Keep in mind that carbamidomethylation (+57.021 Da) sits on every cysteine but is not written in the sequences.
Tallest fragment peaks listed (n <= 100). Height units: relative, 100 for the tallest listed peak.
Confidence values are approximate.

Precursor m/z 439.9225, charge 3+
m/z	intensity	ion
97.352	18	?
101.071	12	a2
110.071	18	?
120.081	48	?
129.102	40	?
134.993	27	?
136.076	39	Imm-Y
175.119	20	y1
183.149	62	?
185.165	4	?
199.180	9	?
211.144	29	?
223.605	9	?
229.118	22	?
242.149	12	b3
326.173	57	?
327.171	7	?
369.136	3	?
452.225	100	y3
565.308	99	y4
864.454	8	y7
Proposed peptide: GALIVDAIIYNR
Estimated confidence: probable, 90%
Modifications: none
Monoisotopic mass: 1316.7452 Da
Mass error: +0.3 ppm
Share of listed intensity explained: 45%
Cleavages seen: 5 of 11
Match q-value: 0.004
From protein: Zinc finger/thioredoxin putative domain-containing protein (PP_4819, Q88DK6)
Position in protein: 367-378
Species: Pseudomonas putida

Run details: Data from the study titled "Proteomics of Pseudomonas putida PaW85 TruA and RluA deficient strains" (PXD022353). Material from Pseudomonas putida KT2440 was analysed. enzyme=trypsin. The spectra were recorded on LTQ Orbitrap XL.